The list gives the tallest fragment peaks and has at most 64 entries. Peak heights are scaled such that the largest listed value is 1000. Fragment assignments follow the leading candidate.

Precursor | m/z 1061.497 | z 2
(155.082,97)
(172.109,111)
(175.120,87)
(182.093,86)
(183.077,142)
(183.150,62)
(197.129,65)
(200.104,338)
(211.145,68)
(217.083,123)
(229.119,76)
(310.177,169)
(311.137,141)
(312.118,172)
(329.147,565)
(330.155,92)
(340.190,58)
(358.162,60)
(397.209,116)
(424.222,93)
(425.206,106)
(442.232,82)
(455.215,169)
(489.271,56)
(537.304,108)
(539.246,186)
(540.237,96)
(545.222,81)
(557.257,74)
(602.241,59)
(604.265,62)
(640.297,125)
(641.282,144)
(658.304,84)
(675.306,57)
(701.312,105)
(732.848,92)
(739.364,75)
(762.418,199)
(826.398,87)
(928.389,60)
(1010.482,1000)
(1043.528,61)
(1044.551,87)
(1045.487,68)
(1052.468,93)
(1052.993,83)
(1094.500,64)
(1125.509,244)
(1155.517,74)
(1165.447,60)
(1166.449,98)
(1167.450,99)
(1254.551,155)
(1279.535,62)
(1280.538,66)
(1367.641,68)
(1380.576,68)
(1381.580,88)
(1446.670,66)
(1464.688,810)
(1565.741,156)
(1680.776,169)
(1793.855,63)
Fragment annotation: 172.109 (a_2) | 182.093 (b_2-H2O) | 183.077 (b_2-NH3) | 183.150 (PL-CO internal) | 200.104 (b_2) | 211.145 (PL internal) | 217.083 (DT internal) | 229.119 (ID internal) | 310.177 (y_2) | 311.137 (b_3-H2O) | 312.118 (b_3-NH3) | 329.147 (b_3) | 340.190 (PLE internal) | 358.162 (EID internal) | 424.222 (b_4-H2O) | 425.206 (b_4-NH3) | 442.232 (b_4) | 455.215 (PLED internal) | 537.304 (y_4) | 539.246 (b_5-H2O) | 540.237 (b_5-NH3) | 557.257 (b_5) | 602.241 (PSSSDQ internal) | 640.297 (b_6-H2O) | 641.282 (b_6-NH3) | 658.304 (b_6) | 732.848 (y_13++) | 739.364 (y_6) | 826.398 (y_7) | 1010.482 (y_9) | 1052.993 (prec-NH3++) | 1094.500 (b_10-H2O) | 1125.509 (y_10) | 1254.551 (y_11) | 1367.641 (y_12) | 1446.670 (y_13-H2O) | 1464.688 (y_13) | 1565.741 (y_14) | 1680.776 (y_15) | 1793.855 (y_16)
What it could be:
1. QAEIDTPLEDPSSSDQVYK, confident
PTMs: none
Explained intensity: 77%
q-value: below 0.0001
Observed mass: 2120.979 Da

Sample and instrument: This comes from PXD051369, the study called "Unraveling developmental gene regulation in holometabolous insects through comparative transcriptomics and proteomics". Taxonomy: Bombyx mori. Experimental condition: material: whole animal; time: pupa, day 3 post-pupation; stage: pupa. The digest was prepared with trypsin. Run on Orbitrap Exploris 480, fragmented with HCD.